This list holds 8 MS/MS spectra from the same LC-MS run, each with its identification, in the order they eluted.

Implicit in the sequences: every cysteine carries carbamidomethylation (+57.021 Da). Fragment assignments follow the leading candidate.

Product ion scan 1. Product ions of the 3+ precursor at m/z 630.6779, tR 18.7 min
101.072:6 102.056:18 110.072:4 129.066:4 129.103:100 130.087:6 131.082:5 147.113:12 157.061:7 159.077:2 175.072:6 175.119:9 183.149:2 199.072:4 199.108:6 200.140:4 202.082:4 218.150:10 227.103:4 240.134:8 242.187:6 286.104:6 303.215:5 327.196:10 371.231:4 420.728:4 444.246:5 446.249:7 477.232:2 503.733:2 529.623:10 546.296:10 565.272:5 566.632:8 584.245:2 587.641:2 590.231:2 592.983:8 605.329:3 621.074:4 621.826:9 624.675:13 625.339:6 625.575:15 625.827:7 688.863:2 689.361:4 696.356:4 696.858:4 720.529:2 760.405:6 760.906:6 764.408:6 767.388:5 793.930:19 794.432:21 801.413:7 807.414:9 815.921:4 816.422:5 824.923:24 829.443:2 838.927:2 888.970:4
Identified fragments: imm(Q) at 101.07, imm(E) at 102.06, y(1)-H2O at 129.10, y(1)-NH3 at 130.09, y(1) at 147.11, b(2) at 242.19, b(3) at 371.23, y(8)(2+) at 446.25, y(4) at 477.23, y(15)(3+) at 592.98, y(5) at 605.33, parent-H2O(3+) at 624.68, y(12)(2+) at 696.36, y(12)(2+) iso1 at 696.86, y(13)(2+) at 760.41, y(13)(2+) iso1 at 760.91, y(14)-H2O(2+) at 815.92, y(14)-H2O(2+) iso1 at 816.42, y(14)(2+) at 824.92, y(15)(2+) at 888.97
Likeliest peptide: LKEKEELETGKKDQSK
How sure: 0.99
Close rivals: nothing close

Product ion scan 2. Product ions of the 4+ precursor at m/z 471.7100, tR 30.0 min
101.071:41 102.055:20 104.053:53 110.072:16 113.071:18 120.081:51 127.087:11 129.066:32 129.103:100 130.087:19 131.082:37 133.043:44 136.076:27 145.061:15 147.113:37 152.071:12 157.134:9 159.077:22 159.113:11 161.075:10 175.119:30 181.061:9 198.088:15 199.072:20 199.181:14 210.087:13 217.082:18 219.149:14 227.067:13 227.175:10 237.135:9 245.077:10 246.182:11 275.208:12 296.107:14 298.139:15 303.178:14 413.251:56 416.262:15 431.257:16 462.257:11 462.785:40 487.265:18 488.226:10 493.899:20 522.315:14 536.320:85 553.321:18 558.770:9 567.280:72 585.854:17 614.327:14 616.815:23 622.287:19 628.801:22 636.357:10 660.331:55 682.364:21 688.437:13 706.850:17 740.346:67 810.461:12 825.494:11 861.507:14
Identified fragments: imm(Q) at 101.07, imm(E) at 102.06, imm(M) at 104.05, imm(H) at 110.07, imm(C(cam)) at 133.04, imm(Y) at 136.08, y(1) at 175.12, b(2)-H2O at 199.07, b(2) at 217.08, y(2) at 303.18, y(3) at 416.26, y(7)(2+) at 487.27, y(11)(3+) at 493.90, y(4) at 553.32, y(8)-NH3(2+) at 558.77, y(8)(2+) at 567.28, y(9)(2+) at 616.82, y(10)(2+) at 660.33, y(5) at 682.36, y(11)(2+) at 740.35, y(6) at 810.46
Likeliest peptide: TN[+0.9840]GMCSVCYKEHLQR
How sure: 0.99
Close rivals: nothing close

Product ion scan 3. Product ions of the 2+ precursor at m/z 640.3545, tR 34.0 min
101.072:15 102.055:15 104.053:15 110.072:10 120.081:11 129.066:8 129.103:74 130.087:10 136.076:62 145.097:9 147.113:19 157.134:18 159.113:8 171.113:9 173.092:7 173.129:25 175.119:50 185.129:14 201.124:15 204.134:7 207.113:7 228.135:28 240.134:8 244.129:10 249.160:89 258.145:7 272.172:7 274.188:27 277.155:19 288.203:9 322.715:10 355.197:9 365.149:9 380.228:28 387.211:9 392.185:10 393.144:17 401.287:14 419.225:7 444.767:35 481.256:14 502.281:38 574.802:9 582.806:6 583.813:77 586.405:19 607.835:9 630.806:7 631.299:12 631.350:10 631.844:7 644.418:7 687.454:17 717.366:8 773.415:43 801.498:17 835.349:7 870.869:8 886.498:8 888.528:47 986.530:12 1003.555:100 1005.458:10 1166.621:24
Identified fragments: imm(Y) at 136.08, y(1) at 175.12, a(2) at 249.16, b(2) at 277.16, y(2) at 288.20, b(3) at 392.19, y(3) at 401.29, y(8)(2+) at 444.77, y(9)(2+) at 502.28, y(10)-H2O(2+) at 574.80, y(10)(2+) at 583.81, y(5) at 586.41, parent-H2O(2+) at 631.35, parent-NH3(2+) at 631.84, y(6) at 687.45, y(7) at 801.50, y(8) at 888.53, y(9)-NH3 at 986.53, y(9) at 1003.56, y(10) at 1166.62
Likeliest peptide: IYDSNTGKLIR
How sure: 0.99
Close rivals: nothing close

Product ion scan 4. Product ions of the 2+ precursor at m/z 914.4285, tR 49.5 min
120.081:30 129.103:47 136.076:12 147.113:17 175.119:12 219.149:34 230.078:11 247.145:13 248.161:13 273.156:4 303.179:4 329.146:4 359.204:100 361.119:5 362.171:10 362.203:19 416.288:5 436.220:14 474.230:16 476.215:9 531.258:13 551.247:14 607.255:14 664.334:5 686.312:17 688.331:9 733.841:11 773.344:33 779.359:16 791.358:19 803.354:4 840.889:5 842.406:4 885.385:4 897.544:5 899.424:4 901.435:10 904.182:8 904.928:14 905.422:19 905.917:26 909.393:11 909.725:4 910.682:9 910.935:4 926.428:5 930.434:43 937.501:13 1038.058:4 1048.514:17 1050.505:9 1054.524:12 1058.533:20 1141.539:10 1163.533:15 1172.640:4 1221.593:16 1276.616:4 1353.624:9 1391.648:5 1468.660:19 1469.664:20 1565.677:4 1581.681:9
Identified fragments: imm(F) at 120.08, y(1)-H2O at 129.10, imm(Y) at 136.08, y(1) at 147.11, a(2) at 219.15, b(2) at 247.15, y(2) at 248.16, internal VDN at 329.15, internal DNM at 361.12, b(3) at 362.17, y(3) at 362.20, b(4) at 476.22, b(5) at 607.26, y(5) at 688.33, y(12)(2+) at 733.84, y(13)(2+) at 791.36, y(14)(2+) at 840.89, parent-H2O(2+) at 905.42, parent-NH3(2+) at 905.92, y(8) at 930.43, y(9) at 1058.53, y(10) at 1221.59
Likeliest peptide: FVDNMYKGGQYYNTK
How sure: 0.90
Close rivals: nothing close
Further peaks fit a co-eluting peptide: SGKYDLDFKSPDDPSR (2+), giving y(1) at 175.12, b(3) at 273.16, y(3) at 359.20, b(4) at 436.22, y(4) at 474.23, b(5) at 551.25, b(6) at 664.33, y(6) at 686.31, y(7) at 773.34, b(7) at 779.36, y(8) at 901.44, b(8) at 926.43, y(9) at 1048.51, b(9) at 1054.52, y(10) at 1163.53, y(11) at 1276.62, y(12) at 1391.65, b(13) at 1468.66

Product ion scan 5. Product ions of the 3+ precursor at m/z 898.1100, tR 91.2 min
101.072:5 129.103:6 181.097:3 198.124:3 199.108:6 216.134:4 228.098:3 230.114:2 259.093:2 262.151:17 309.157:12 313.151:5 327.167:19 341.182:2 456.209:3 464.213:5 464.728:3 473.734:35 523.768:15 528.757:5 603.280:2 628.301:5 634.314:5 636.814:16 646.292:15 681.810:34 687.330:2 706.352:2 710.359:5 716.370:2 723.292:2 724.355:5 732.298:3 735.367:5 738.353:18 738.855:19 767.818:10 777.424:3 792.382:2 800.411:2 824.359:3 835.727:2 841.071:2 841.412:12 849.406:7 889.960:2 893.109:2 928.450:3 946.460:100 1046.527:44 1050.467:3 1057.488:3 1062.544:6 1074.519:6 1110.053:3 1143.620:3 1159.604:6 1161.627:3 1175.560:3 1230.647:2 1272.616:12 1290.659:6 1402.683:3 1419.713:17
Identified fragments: imm(Q) at 101.07, internal PT-H2O at 181.10, internal KS-H2O at 198.12, internal PT at 199.11, internal KS at 216.13, b(3)-H2O at 228.10, internal TQ at 230.11, internal EE at 259.09, y(2) at 262.15, internal PTQ-H2O at 309.16, internal PGGT at 313.15, internal PTQ at 327.17, b(4)-H2O at 341.18, b(5)-NH3 at 456.21, y(4) at 464.21, y(10)-H2O(2+) at 464.73, y(10)(2+) at 473.73, y(11)-H2O(2+) at 528.76, b(6)-NH3 at 603.28, y(13)-NH3(2+) at 628.30, y(6) at 634.31, y(13)(2+) at 636.81, b(13)(2+) at 710.36, y(7) at 735.37, y(8) at 792.38, b(15)-H2O(2+) at 800.41, y(9) at 849.41, y(10)-H2O at 928.45, y(10) at 946.46, y(11)-NH3 at 1057.49, y(11) at 1074.52, y(21)(2+) at 1110.05, b(11)-H2O at 1143.62, b(11) at 1161.63, y(12) at 1175.56, y(13) at 1272.62, b(12) at 1290.66, b(13)-NH3 at 1402.68, b(13) at 1419.71
Likeliest peptide: ASSLNFLNKSVEEPTQPGGTGLSDSR at M+1
How sure: 0.90
Close rivals: nothing close

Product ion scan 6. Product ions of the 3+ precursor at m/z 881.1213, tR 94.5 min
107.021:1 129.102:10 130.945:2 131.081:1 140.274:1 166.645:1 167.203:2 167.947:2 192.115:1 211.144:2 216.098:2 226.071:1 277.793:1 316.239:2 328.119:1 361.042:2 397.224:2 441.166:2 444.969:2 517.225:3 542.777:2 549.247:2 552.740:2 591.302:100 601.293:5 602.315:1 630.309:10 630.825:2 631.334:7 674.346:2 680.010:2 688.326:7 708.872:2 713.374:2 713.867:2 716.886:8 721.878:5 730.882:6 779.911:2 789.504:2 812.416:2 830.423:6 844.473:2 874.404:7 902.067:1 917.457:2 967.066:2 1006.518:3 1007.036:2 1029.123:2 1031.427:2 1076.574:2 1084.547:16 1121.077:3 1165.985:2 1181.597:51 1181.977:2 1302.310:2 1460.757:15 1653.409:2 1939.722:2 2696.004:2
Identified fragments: a(2) at 131.08, internal LP at 211.14, internal NT at 216.10, internal PLW at 397.22, b(5) at 517.23, y(9)(2+) at 542.78, y(10)(2+) at 591.30, y(5) at 601.29, a(6) at 602.32, b(6) at 630.31, b(12)(2+) at 630.83, b(13)(2+) at 674.35, y(6) at 688.33, b(14)-H2O(2+) at 721.88, b(14)(2+) at 730.88, b(8)-H2O at 812.42, b(8) at 830.42, y(7) at 874.40, b(9) at 917.46, y(18)(2+) at 1006.52, y(9) at 1084.55, y(10) at 1181.60, b(14) at 1460.76
Likeliest peptide: ASDKDITVSKNTSLPPLWSPEAER
How sure: 0.90
Close rivals: nothing close

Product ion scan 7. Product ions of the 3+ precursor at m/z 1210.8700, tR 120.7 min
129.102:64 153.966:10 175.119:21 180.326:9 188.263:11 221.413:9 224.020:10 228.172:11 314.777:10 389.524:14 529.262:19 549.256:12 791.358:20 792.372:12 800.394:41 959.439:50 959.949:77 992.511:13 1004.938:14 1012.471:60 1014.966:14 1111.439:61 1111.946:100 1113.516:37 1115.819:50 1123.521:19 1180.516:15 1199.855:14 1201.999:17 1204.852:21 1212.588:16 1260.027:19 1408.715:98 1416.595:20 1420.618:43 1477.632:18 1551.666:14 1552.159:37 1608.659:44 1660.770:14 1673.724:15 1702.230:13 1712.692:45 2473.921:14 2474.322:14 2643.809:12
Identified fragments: y(1) at 175.12, internal VK at 228.17, b(5) at 529.26, b(7) at 791.36, y(6) at 800.39, y(16)(2+) at 959.44, y(16)(2+) iso1 at 959.95, y(8) at 1012.47, y(17)-NH3(2+) at 1014.97, y(9) at 1113.52, y(19)(2+) at 1123.52, parent-NH3(3+) at 1204.85, y(10) at 1212.59, y(12) at 1408.72, y(24)(2+) at 1477.63, y(26)(2+) at 1608.66, y(14) at 1660.77, b(14) at 1712.69
Likeliest peptide: DAVKDFDCCCLSLQPCHDPVVTPDGYLYER at M+1
How sure: 0.90
Close rivals: nothing close

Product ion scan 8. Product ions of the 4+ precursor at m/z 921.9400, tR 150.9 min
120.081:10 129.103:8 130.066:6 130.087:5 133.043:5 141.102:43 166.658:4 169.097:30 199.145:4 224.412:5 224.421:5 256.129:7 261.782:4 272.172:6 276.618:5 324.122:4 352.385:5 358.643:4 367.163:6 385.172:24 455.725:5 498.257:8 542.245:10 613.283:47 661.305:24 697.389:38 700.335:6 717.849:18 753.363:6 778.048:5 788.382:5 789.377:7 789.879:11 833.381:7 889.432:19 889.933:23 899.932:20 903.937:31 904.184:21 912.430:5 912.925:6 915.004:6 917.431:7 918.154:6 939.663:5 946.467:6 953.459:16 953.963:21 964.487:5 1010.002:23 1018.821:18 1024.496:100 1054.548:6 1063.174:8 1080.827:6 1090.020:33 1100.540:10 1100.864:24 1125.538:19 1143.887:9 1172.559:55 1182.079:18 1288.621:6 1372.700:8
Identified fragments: imm(F) at 120.08, y(1)-H2O at 129.10, y(1)-NH3 at 130.09, imm(C(cam)) at 133.04, a(2) at 141.10, b(2) at 169.10, b(3) at 256.13, b(4)-H2O at 367.16, b(4) at 385.17, b(5) at 498.26, internal PSEID at 542.25, b(6) at 613.28, b(12)(2+) at 661.31, b(13)(2+) at 717.85, b(14)(2+) at 753.36, y(7) at 788.38, y(13)(2+) at 789.38, y(13)(2+) iso1 at 789.88, b(15)(2+) at 833.38, y(15)(2+) at 889.43, y(15)(2+) iso1 at 889.93, y(31)(4+) at 903.94, y(31)(4+) iso1 at 904.18, parent-NH3(4+) at 917.43, y(16)(2+) at 953.46, y(16)(2+) iso1 at 953.96, y(17)(2+) at 1010.00, y(26)(3+) at 1024.50, y(18)(2+) at 1090.02, y(28)(3+) at 1100.54, y(19)(2+) at 1125.54, y(30)(3+) at 1172.56, y(20)(2+) at 1182.08
Likeliest peptide: APSEIDPRENPDLACLQSIIFDEERSPEEQAK at M+1
How sure: 0.90
Close rivals: nothing close

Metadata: In terms of species, the sample is from Homo sapiens. Sample details: strain: K562; material: cytoplasmic fraction; extract: total protein; method: nanoLC-MS/MS Q Exactive Plus, data-dependent. Digestion protease: trypsin. Fragmentation | HCD.